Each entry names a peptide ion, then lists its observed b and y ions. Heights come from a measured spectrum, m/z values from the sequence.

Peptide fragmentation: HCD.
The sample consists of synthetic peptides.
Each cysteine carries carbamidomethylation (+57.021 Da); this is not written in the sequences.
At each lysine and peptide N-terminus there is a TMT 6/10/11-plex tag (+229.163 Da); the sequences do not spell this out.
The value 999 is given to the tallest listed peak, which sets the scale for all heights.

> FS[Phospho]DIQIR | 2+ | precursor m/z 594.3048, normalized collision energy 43
175.119 [999] y1
288.203 [160] y2
377.239 [180] b1
416.262 [130] y3
529.346 [889] y4
644.373 [70] y5
659.264 [90] b3
772.348 [40] b4

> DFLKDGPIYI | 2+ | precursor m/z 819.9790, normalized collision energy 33
295.165 [40] y2
345.197 [130] b1
492.266 [40] b2
505.302 [10] y4
539.321 [999] b5^2
562.324 [40] y5
567.832 [180] b6^2
605.350 [40] b3
616.358 [150] b7^2
672.900 [679] b8^2
754.432 [450] b9^2
962.608 [20] b4
1034.608 [30] y7
1077.635 [90] b5
1134.656 [30] b6
1147.692 [20] y8
1294.761 [50] y9

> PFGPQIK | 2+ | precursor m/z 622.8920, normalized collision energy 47
327.223 [90] b1
376.276 [999] y1
474.291 [539] b2
489.360 [529] y2
531.313 [539] b3
617.418 [90] y3
628.366 [50] b4
714.471 [370] y4
756.424 [290] b5
771.493 [380] y5
869.508 [50] b6
918.561 [100] y6